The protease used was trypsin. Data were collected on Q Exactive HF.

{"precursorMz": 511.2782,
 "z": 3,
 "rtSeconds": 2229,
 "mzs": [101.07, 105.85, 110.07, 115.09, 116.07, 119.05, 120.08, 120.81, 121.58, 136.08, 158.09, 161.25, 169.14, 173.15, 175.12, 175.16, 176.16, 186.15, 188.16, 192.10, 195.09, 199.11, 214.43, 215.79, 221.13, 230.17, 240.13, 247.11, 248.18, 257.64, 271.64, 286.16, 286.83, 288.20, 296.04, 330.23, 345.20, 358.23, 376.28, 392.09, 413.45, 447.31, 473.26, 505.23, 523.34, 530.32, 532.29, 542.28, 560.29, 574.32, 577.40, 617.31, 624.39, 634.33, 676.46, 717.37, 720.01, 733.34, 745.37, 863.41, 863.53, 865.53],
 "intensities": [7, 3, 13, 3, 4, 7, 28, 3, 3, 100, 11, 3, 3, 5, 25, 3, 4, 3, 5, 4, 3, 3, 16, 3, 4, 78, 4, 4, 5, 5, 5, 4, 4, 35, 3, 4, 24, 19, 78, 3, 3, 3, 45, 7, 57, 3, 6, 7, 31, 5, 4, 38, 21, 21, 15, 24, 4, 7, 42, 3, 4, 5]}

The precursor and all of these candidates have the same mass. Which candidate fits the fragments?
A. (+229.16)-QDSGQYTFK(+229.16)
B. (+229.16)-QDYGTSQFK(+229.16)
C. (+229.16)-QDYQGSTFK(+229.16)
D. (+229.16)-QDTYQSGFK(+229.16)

Pick A, (+229.16)-QDSGQYTFK(+229.16). b and y ions that find a matching peak: 8 for A, 4 for B, 5 for C and 4 for D.

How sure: near certain
Ions assigned: 136.08 is Y immonium, 230.17 is whole tag, 376.28 is y1, 523.34 is y2, 473.26 is b2, 745.37 is b5, 617.31 is b4, 560.29 is b3, 120.08 is F immonium, 717.37 is a5, 624.39 is y3, 358.23 is b1, 101.07 is Q immonium, 542.28 is b3-H2O, 532.29 is a3, 330.23 is a1